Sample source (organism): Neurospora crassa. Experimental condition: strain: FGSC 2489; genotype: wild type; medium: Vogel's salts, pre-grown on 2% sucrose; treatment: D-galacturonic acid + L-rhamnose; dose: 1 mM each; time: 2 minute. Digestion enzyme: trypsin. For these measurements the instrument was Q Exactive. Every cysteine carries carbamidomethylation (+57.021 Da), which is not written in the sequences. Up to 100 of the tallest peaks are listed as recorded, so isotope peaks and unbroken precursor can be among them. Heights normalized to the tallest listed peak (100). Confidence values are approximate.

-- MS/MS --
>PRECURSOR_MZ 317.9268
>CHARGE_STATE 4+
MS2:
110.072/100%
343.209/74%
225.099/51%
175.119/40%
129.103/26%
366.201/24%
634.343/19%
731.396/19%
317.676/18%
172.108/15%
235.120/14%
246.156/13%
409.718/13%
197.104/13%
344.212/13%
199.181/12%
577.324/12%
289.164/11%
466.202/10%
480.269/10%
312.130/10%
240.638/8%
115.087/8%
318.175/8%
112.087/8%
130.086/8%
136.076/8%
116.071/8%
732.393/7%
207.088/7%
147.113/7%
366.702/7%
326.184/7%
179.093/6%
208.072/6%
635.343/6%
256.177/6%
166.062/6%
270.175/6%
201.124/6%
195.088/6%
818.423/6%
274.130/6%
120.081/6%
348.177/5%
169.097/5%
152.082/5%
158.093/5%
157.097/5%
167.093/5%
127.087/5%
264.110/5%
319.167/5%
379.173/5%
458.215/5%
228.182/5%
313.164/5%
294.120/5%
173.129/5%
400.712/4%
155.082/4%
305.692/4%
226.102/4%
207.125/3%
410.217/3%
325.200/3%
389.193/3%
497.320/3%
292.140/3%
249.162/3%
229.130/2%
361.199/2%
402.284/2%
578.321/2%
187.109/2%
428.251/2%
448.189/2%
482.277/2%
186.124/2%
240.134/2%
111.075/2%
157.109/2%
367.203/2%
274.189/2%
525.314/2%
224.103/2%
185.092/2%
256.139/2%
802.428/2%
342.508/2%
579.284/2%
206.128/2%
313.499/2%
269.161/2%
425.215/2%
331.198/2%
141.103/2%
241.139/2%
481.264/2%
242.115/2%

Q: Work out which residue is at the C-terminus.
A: Arginine, i.e. R.

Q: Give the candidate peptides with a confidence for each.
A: LISHSPGPHPAR
Estimated probability: 99%

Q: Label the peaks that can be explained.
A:
- 175.119: y1
- 246.156: y2
- 343.209: y3
- 172.108: y3^2+
- 480.269: y4
- 240.638: y4^2+
- 577.324: y5
- 289.164: y5^2+
- 634.343: y6
- 731.396: y7
- 366.201: y7^2+
- 818.423: y8
- 409.718: y8^2+
- 348.177: y10^3+
- 157.109: y1-H2O
- 158.093: y1-NH3
- 229.130: y2-NH3
- 325.200: y3-H2O
- 326.184: y3-NH3
- 400.712: y8-H2O^2+
- 199.181: a2
- 127.087: internal PG-CO
- 141.103: internal PA-CO
- 155.082: internal PG
- 157.097: internal SP-CO
- 169.097: internal PA
- 173.129: internal IS-CO
- 185.092: internal SP
- 197.104: internal SH-CO
- 201.124: internal IS
- 207.088: internal SH-H2O
- 207.125: internal PH-CO
- 224.103: internal SPG-H2O
- 225.099: internal SH
- 235.120: internal PH
- 242.115: internal SPG
- 292.140: internal GPH
- 294.120: internal SHS-H2O
- 312.130: internal SHS
- 379.173: internal HSPG
- 389.193: internal PGPH
- 425.215: internal ISHS
- 110.072: imm. H
- 112.087: imm. R-NH3
- 111.075: imm. H iso1
- 226.102: internal SH iso1
- 241.139: y4^2+ iso1
- 344.212: y3 iso1
- 366.702: y7^2+ iso1
- 367.203: y7^2+ iso2
- 410.217: y8^2+ iso1
- 635.343: y6 iso1
- 732.393: y7 iso1

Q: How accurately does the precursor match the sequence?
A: By calculation the m/z is 317.9269, which means an error of -0.4 ppm.

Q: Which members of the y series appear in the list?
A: y1, y2, y3, y4, y5, y6, y7, y8 and y10.

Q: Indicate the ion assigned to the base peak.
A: For m/z 110.072, the assignment is imm. H: the immonium ion of histidine.